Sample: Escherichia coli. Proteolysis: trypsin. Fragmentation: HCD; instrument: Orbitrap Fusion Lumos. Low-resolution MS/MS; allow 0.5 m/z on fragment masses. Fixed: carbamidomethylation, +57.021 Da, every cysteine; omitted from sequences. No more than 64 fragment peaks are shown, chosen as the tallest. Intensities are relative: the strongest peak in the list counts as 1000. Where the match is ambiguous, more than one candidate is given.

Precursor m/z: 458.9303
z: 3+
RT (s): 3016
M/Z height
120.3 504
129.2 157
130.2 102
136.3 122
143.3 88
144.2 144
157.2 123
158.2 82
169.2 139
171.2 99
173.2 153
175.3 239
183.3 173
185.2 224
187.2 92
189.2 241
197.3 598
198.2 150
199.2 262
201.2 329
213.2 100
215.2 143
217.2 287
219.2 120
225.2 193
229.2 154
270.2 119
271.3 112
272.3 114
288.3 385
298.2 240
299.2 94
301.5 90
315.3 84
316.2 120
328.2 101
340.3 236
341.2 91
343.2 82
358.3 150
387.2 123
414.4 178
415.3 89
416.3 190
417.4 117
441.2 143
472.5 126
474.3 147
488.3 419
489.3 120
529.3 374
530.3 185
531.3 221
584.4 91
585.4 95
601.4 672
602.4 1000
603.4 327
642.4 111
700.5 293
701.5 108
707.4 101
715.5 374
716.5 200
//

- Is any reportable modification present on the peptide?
  No, none.

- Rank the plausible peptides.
  QGFVDLLADRLK - 0.99

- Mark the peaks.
  y5 602.4
imm(F) 120.3
y6 715.5
b5-18 529.3
y5 13C 603.4
y4 531.3
y6 13C 716.5
y3 416.3
y6^2 358.3
y8^2 472.5
b7^2 387.2